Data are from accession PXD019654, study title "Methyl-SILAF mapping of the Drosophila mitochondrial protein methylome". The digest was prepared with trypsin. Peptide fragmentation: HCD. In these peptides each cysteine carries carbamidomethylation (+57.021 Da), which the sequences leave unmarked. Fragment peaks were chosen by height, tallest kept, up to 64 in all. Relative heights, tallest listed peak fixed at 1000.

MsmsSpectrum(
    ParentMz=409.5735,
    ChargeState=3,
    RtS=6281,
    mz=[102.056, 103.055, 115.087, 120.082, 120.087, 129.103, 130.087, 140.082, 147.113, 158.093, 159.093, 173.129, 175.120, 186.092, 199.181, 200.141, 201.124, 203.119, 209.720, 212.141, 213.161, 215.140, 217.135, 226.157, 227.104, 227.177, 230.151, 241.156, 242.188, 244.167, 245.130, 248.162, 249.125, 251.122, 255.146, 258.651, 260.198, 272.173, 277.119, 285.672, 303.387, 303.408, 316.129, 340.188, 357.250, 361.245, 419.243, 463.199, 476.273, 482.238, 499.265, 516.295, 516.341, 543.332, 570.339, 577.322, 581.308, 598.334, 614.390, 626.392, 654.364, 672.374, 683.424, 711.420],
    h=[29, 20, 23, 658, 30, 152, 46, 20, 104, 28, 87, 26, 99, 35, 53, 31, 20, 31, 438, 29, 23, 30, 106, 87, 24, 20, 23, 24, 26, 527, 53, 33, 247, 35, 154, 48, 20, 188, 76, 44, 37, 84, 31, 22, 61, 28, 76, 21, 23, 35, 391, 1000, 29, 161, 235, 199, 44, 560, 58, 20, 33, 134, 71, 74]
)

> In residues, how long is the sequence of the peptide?
A total of 10 residues.

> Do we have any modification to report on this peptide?
None to report.

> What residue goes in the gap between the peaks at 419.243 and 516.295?
Subtraction gives 97.052, which matches the residue mass of proline (P) (97.053).

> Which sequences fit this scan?
#1 NIRDVIPFPR	99%

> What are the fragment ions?
* 175.120 = y1
* 272.173 = y2
* 419.243 = y3
* 516.295 = y4
* 258.651 = y4++
* 499.265 = b4
* 598.334 = b5
* 711.420 = b6
* 158.093 = y1-NH3
* 255.146 = y2-NH3
* 482.238 = b4-NH3
* 581.308 = b5-NH3
* 200.141 = a2
* 570.339 = a5
* 683.424 = a6
* 213.161 = int(VI)
* 217.135 = int(PF-CO)
* 245.130 = int(PF)
* 120.082 = Imm-F

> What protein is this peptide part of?
asparagine--tRNA ligase (AsnRS-m, Q7JZR5), residues 444 to 453.

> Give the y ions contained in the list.
y1, y2, y3 and y4.

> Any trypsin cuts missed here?
It contains 1, located after R3.

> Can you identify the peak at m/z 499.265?
The peak at m/z 499.265 is b4: the first 4 residues (NIRD), charge 1+.